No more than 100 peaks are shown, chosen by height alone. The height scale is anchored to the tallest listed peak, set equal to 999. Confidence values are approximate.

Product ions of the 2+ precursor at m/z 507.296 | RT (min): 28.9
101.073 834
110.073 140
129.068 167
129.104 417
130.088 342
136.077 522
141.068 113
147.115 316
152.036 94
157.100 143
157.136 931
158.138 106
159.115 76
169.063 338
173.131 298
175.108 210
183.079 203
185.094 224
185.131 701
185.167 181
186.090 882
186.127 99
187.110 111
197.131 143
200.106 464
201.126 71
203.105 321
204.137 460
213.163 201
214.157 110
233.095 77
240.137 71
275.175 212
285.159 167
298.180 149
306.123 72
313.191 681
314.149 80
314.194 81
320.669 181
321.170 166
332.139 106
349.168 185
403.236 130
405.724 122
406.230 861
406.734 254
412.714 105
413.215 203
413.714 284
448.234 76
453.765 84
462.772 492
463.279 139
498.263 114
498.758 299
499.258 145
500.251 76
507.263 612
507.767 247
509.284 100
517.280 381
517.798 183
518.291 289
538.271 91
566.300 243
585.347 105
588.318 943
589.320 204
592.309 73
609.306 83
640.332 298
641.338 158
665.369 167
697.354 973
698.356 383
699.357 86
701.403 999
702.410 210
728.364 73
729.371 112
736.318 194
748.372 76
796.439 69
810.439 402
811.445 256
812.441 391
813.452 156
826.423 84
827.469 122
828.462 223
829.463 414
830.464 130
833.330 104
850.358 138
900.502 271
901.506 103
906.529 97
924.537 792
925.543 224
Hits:
  LAQLANQAGK (near certain, 99%)
Modified residues: none | Calculated mass: 1012.5665 Da | Explained intensity: 37% | Bonds covered: 9 of 9 | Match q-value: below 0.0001 | Observed mass: 1012.577 Da | Order taken from the database: none
Ions assigned: [(701.403, "y7"), (588.318, "y6"), (157.136, "a2"), (101.073, "imm. Q"), (185.131, "b2"), (313.191, "b3"), (204.137, "y2"), (129.104, "y1-H2O"), (829.463, "y8"), (812.441, "y8-NH3"), (517.280, "y5"), (130.088, "y1-NH3"), (147.115, "y1"), (900.502, "y9"), (275.175, "y3"), (702.410, "y7 iso1"), (589.320, "y6 iso1"), (813.452, "y8-NH3 iso1"), (403.236, "y4"), (830.464, "y8 iso1"), (187.110, "y2-NH3"), (158.138, "a2 iso1"), (901.506, "y9 iso1"), (186.127, "y2-H2O"), (314.194, "b3 iso1"), (314.149, "internal ANQ"), (500.251, "y5-NH3")]

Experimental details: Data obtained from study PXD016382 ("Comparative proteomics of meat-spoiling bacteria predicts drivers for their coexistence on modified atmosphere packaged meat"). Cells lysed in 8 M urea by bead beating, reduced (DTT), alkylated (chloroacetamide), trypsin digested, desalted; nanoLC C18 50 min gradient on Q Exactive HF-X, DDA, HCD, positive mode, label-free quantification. Recorded for this sample: material: bacterial cells; medium: meat simulation medium; time: exponential growth phase. The digestion used trypsin. Instrument: Q Exactive HF-X, HCD.